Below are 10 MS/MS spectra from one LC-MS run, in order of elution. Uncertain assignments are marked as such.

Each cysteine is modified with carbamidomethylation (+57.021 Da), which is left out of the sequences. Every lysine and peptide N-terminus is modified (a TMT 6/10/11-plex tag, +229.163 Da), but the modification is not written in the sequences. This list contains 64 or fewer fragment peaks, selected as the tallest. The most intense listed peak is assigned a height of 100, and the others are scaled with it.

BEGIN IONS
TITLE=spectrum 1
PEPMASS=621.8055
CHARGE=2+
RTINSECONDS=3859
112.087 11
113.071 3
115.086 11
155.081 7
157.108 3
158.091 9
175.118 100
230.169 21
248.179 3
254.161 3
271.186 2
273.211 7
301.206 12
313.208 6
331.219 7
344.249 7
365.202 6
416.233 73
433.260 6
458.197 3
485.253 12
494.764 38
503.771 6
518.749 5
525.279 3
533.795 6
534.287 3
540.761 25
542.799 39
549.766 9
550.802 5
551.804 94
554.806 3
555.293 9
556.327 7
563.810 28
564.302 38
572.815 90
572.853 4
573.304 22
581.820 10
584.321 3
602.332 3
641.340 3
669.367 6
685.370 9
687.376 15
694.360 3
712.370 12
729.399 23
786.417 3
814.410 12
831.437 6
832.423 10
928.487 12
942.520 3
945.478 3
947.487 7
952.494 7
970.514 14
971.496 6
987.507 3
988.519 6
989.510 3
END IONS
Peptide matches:
  ADSVT(+79.97)ERR [0.65]
  ADS(+79.97)VTERR [0.25]
Positional isomers that this scan does not fully resolve.
Peaks accounted for for the leading candidate:
| m/z | ion |
|---|---|
| 112.087 | R-NH3 immonium |
| 157.108 | y1-H2O |
| 158.091 | y1-NH3 |
| 175.118 | y1 |
| 230.169 | tag ion |
| 273.211 | a1 |
| 301.206 | b1 |
| 313.208 | y2-H2O |
| 331.219 | y2 |
| 365.202 | y6-H3PO4++ |
| 416.233 | b2 |
| 485.253 | b3-H2O |
| 572.815 | parent-H3PO4++ |
| 584.321 | b4-H2O |
| 602.332 | b4 |
| 685.370 | b5-H3PO4 |
| 729.399 | y6-H3PO4 |
| 814.410 | b6-H3PO4 |
| 970.514 | b7-H3PO4 |

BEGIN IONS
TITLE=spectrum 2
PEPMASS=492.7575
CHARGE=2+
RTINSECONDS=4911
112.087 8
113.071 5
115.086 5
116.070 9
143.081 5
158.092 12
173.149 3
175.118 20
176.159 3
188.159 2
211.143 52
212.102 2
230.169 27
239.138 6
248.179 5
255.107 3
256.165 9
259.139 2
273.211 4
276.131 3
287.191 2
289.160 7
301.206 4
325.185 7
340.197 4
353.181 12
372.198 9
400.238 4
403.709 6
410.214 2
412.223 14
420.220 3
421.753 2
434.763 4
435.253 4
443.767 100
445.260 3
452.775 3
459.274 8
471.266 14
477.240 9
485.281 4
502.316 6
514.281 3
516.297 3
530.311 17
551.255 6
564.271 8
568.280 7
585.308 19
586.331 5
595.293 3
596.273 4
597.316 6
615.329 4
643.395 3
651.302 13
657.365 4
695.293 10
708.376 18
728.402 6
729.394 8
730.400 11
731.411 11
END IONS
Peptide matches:
  ATGALS(+79.97)R [0.90]
Precursor mass error: +0.0 ppm; Order not shown by the fragments: T2-G3
Peaks accounted for:
| m/z | ion |
|---|---|
| 112.087 | R-NH3 immonium |
| 158.092 | y1-NH3 |
| 175.118 | y1 |
| 230.169 | tag ion |
| 255.107 | y4-NH3++ |
| 273.211 | a1 |
| 301.206 | b1 |
| 443.767 | parent-H3PO4++ |
| 459.274 | b3 |
| 485.281 | y5-H3PO4 |
| 502.316 | a4 |
| 530.311 | b4 |
| 586.331 | y6-H3PO4 |
| 643.395 | b5 |

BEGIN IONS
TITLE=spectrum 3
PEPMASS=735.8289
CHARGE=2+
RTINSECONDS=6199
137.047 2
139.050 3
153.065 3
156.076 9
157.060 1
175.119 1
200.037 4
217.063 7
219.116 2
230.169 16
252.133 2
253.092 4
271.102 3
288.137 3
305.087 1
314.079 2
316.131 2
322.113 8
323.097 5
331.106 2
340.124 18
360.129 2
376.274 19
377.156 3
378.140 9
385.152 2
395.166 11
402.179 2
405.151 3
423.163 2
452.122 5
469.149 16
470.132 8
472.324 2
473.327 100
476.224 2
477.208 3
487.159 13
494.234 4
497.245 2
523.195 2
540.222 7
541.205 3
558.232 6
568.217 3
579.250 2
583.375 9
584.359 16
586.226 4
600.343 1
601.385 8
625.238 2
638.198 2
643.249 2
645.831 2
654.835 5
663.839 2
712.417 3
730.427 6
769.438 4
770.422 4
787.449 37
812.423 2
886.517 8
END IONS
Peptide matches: unknown

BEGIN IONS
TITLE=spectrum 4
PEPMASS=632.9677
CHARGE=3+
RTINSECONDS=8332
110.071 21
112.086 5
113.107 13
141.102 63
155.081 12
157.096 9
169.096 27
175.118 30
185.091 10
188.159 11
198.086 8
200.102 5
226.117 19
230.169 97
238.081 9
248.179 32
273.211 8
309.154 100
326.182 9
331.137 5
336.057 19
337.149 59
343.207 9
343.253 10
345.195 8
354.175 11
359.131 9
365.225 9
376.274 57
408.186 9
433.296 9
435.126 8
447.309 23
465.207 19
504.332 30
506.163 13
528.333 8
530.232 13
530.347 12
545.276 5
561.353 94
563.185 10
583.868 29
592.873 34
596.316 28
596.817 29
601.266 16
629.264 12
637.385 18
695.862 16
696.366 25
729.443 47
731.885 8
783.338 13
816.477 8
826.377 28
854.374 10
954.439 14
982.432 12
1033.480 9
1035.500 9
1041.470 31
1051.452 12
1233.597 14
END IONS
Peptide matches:
  ALAS(+79.97)SSTNT(+79.97)GGGGAK [0.20]
  ALASS(+79.97)STNT(+79.97)GGGGAK [0.10]
Positional isomers that this scan does not fully resolve.
Peaks accounted for for the leading candidate:
| m/z | ion |
|---|---|
| 230.169 | tag ion |
| 273.211 | a1 |
| 376.274 | y1 |
| 447.309 | y2 |
| 504.332 | y3 |
| 561.353 | y4 |
| 826.377 | b6 |
| 1041.470 | b8 |

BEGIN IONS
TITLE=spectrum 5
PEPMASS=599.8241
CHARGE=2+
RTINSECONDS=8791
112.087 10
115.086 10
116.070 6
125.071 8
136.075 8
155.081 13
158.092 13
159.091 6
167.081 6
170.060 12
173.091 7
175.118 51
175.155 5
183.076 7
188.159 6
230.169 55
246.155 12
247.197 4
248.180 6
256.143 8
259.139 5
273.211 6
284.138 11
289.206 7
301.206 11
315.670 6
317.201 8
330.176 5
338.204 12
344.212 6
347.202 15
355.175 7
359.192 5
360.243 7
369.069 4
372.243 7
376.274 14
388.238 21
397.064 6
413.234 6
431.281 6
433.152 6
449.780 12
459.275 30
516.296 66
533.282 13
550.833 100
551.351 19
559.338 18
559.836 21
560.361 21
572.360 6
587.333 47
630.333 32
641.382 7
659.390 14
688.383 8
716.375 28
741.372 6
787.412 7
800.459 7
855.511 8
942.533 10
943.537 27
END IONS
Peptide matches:
  AASLS(+79.97)LTAR [0.80]
  AASLSLT(+79.97)AR [0.10]
Positional isomers that this scan does not fully resolve.
Peaks accounted for for the leading candidate:
| m/z | ion |
|---|---|
| 112.087 | R-NH3 immonium |
| 158.092 | y1-NH3 |
| 175.118 | y1 |
| 230.169 | tag ion |
| 246.155 | y2 |
| 273.211 | a1 |
| 301.206 | b1 |
| 330.176 | y3-NH3 |
| 347.202 | y3 |
| 372.243 | b2 |
| 431.281 | a3 |
| 459.275 | b3 |
| 550.833 | parent-H3PO4++ |
| 572.360 | b4 |
| 641.382 | b5-H3PO4 |
| 800.459 | y8-H3PO4 |
| 855.511 | b7-H3PO4 |

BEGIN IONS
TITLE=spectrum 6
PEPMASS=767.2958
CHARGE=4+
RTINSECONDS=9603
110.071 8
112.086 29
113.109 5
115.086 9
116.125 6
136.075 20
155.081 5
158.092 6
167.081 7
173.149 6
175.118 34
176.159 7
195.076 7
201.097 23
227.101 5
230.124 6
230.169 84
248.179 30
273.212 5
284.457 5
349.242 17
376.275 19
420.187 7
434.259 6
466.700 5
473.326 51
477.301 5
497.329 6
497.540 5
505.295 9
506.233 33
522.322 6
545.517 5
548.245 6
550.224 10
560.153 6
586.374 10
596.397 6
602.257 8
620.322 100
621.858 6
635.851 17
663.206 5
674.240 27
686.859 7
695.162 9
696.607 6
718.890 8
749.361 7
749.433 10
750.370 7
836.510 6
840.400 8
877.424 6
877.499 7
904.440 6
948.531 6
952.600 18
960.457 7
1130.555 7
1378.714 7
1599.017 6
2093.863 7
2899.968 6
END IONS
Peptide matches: no confident match

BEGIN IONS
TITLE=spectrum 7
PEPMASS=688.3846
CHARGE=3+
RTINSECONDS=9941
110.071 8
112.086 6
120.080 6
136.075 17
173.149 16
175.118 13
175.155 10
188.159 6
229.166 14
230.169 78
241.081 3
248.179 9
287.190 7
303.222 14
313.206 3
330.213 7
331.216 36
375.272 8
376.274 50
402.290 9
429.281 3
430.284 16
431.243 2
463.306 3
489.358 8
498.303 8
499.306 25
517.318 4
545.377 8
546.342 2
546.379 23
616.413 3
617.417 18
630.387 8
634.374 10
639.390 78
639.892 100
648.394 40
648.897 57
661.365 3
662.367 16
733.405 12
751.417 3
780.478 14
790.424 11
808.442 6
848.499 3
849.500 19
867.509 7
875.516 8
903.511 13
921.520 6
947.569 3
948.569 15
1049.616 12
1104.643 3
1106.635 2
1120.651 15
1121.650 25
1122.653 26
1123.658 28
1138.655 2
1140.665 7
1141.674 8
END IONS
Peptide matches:
  MS(+79.97)RTKIGDM(+15.99)IK [0.50]
  MSRT(+79.97)KIGDM(+15.99)IK [0.30]
Positional isomers that this scan does not fully resolve.
Peaks accounted for for the leading candidate:
| m/z | ion |
|---|---|
| 112.086 | R-NH3 immonium |
| 230.169 | tag ion |
| 376.274 | y1 |
| 489.358 | y2 |
| 639.892 | y7++ |
| 733.405 | y4-H2O |
| 751.417 | y4 |
| 790.424 | y5-H2O |
| 808.442 | y5 |
| 903.511 | y6-H2O |
| 921.520 | y6 |

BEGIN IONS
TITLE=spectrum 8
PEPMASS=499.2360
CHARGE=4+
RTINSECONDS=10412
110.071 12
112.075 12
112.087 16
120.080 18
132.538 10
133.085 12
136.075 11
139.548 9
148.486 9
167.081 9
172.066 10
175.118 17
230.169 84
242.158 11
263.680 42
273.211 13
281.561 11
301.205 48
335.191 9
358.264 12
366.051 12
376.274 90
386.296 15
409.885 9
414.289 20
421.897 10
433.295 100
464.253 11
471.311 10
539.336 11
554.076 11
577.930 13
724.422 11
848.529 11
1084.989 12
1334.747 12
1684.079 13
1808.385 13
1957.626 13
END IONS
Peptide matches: no reliable match

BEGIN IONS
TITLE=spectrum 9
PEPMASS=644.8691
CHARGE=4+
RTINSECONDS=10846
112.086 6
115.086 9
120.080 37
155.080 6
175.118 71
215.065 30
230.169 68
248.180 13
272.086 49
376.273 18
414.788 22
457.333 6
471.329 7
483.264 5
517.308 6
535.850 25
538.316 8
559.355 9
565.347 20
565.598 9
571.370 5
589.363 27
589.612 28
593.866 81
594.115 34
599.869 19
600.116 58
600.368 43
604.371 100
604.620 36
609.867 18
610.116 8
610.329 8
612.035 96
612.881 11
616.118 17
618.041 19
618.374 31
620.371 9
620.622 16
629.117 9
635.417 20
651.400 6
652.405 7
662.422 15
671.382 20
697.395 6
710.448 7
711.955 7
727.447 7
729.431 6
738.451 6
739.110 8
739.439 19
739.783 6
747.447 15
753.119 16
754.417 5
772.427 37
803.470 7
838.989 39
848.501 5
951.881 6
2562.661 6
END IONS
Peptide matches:
  IKQLEAM(+15.99)VVPRPIS(+79.97)RER [0.70]
Peaks accounted for:
| m/z | ion |
|---|---|
| 112.086 | R-NH3 immonium |
| 175.118 | y1 |
| 230.169 | tag ion |
| 414.788 | b3++ |
| 471.329 | b4++ |
| 535.850 | b5++ |
| 571.370 | b6++ |
| 620.371 | parent-H3PO4++++ |
| 620.622 | parent-H3PO4++++ isotope |

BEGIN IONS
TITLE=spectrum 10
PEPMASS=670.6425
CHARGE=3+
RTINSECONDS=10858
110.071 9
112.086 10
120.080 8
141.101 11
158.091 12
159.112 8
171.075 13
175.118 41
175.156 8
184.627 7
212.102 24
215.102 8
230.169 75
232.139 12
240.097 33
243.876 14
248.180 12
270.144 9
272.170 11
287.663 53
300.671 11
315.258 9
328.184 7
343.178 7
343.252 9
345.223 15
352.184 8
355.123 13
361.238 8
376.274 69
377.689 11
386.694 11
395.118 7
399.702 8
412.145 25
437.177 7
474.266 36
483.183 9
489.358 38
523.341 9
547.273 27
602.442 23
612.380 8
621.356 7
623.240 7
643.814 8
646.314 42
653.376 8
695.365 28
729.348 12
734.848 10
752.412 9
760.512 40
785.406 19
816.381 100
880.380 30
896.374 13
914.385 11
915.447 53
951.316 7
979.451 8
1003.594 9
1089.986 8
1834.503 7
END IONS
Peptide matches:
  M(+15.99)TS(+79.97)VTSVVSM(+15.99)GDELGR [0.45]
  M(+15.99)T(+79.97)SVTSVVSM(+15.99)GDELGR [0.30]
  M(+15.99)TSVT(+79.97)SVVSM(+15.99)GDELGR [0.10]
  M(+15.99)TSVTS(+79.97)VVSM(+15.99)GDELGR [0.05]
Positional isomers that this scan does not fully resolve.
Peaks accounted for for the leading candidate:
| m/z | ion |
|---|---|
| 112.086 | R-NH3 immonium |
| 158.091 | y1-NH3 |
| 175.118 | y1 |
| 230.169 | tag ion |
| 232.139 | y2 |
| 345.223 | y3 |
| 474.266 | y4 |
| 547.273 | b3-H3PO4 |
| 646.314 | y6 |
| 729.348 | y7-CH4SO |
| 816.381 | y8-CH4SO |
| 880.380 | y8 |
| 914.385 | b6-H2O |
| 915.447 | y9-CH4SO |
| 979.451 | y9 |

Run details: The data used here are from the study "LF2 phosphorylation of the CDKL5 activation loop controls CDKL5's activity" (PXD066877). Taxonomy: Chlamydomonas reinhardtii. Sample details: method: TMT 6-plex, Q Exactive Plus. Proteolysis: trypsin. Fragmentation technique: HCD.